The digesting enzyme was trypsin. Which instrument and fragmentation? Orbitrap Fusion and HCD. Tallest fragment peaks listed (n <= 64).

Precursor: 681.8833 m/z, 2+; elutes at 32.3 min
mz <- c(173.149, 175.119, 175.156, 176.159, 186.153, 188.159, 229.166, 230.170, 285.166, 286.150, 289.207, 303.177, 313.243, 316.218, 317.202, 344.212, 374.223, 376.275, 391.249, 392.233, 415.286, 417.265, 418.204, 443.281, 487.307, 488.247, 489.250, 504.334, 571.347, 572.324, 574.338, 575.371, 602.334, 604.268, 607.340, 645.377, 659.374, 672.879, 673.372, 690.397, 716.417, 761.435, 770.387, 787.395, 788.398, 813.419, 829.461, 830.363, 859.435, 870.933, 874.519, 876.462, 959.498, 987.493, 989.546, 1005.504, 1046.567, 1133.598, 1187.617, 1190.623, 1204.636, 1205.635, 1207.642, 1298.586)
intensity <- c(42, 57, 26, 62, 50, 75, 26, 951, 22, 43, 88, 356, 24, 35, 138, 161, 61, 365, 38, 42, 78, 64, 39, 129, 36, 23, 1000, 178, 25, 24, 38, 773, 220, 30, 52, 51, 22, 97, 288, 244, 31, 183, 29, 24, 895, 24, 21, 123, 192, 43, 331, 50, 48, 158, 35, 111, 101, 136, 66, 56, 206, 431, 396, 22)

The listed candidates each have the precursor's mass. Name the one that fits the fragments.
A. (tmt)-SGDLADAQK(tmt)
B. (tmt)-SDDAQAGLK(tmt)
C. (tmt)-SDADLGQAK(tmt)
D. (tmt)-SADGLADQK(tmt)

A - (tmt)-SGDLADAQK(tmt). Matched b and y ions by option: 16 for A, 4 for B, 6 for C and 8 for D.

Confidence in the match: almost certain, 99%
Assignments: 230.17 = intact tag, 289.21 = a1, 317.20 = b1, 374.22 = b2, 376.28 = y1, 487.31 = y2-NH3, 489.25 = b3, 504.33 = y2, 574.34 = a4, 575.37 = y3, 602.33 = b4, 645.38 = a5, 672.88 = precursor-H2O++, 673.37 = b5, 690.40 = y4, 761.44 = y5, 770.39 = b6-H2O, 788.40 = b6, 859.44 = b7, 874.52 = y6, 959.50 = a8, 987.49 = b8, 989.55 = y7, 1046.57 = y8